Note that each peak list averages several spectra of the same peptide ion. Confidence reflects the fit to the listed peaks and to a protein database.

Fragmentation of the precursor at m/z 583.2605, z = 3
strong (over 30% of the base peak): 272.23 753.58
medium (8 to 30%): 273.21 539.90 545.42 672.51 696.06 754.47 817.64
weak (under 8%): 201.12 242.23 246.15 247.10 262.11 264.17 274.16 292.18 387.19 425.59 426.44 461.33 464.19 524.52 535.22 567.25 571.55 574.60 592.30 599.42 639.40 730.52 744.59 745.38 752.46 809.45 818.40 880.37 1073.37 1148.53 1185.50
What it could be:
#1 QYLPN[+0.9840]HNAGSYDDPR (65%)
#2 QYLPNHN[+0.9840]AGSYDDPR (35%)
Same sequence; the site is what is uncertain.
Protein: Polyamine aminopropyltransferase (speE, P09158)
Organism: Escherichia coli
Peak assignments, taking the likeliest candidate: 272.23 = y2, 752.46 = y6, 809.45 = y7, 880.37 = y8, 292.18 = b2, 599.42 = b5-H2O, 461.33 = b8-H2O++, 264.17 = a2, 672.51 = y12++ or b12-H2O++

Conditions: organism=Escherichia coli. Peptide fragmentation: HCD. Fragment tolerance: 0.5 m/z.